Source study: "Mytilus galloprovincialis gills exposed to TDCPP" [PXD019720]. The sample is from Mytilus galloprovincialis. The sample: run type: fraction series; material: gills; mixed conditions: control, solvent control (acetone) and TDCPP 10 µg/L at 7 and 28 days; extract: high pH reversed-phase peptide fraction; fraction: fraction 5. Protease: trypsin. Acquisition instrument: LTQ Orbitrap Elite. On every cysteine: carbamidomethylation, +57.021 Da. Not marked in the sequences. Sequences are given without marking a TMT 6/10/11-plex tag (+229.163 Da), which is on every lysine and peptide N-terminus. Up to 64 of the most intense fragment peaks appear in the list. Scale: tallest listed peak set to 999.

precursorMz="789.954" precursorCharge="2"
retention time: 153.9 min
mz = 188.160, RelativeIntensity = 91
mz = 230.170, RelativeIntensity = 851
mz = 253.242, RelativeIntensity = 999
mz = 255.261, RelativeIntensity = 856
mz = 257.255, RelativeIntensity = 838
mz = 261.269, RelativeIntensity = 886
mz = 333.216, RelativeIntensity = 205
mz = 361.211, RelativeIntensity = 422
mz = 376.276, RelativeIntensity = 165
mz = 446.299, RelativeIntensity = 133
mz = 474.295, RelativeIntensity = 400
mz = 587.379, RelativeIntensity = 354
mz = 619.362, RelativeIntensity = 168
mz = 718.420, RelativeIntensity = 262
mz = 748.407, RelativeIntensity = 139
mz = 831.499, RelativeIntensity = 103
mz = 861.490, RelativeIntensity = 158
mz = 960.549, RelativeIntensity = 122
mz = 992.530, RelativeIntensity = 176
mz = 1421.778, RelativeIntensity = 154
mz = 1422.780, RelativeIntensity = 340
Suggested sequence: MIIMLENEK - near certain, 99%
Mods: only the fixed ones; Formula: C64[13C]8H125N13[15N]2O19S2; Monoisotopic mass: 1577.8927 Da; Matched intensity: 47%; Bonds covered: 7 of 8; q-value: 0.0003; From protein: Rootletin (MGAL_10B030738, A0A8B6DTX0); Protein positions: 797-805; Taxon: Mytilus galloprovincialis; Observed mass: 1577.893 Da; Stretches of unproven order: N7-E8
Peak labels: 376.276: y1; 619.362: y3; 748.407: y4; 861.490: y5; 992.530: y6; 361.211: b1; 474.295: b2; 587.379: b3; 718.420: b4; 831.499: b5; 960.549: b6; 333.216: a1; 446.299: a2; 230.170: intact tag